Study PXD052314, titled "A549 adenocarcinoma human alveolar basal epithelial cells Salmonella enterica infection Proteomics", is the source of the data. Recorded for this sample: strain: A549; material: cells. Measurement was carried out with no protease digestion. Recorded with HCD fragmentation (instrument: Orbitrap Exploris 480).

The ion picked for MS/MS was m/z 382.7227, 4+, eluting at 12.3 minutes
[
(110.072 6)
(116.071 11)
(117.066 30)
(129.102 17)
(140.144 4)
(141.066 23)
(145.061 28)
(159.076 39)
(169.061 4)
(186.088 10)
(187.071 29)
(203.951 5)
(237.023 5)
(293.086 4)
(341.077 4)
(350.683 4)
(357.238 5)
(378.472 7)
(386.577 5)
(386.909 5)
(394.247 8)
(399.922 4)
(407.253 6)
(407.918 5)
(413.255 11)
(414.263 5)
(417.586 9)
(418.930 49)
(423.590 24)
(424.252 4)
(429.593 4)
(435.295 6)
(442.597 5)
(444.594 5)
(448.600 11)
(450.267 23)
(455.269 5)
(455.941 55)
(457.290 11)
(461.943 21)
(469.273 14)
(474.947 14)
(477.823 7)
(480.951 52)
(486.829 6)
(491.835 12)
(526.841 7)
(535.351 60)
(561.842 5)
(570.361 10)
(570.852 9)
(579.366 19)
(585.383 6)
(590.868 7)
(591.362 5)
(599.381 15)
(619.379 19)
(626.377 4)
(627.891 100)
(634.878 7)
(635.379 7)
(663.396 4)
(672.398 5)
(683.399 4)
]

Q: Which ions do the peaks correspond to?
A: y1 116.071; y4 457.290; y5 585.383; y7^2 435.295; y8^2 491.835; y9^2 535.351; y10^2 599.381; y10^3 399.922; y11^2 627.891; y11^3 418.930; y12^3 461.943; y13^3 480.951; b2 145.061; y9-NH3^2 526.841; y10-NH3^2 590.868; y11-NH3^2 619.379; a2 117.066; int GE-CO 159.076; int GE-H2O 169.061; int GQ 186.088; int GE 187.071

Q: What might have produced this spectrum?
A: SGEGQSLRKKGRKP
P(correct): 99%

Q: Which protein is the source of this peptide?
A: Ubiquitin recognition factor in ER-associated degradation protein 1 (UFD1, Q92890, Homo sapiens), residues 294 to 307.

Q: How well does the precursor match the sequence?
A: The m/z should be 382.7233 in theory, so the error is -1.6 ppm.

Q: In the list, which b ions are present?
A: b2.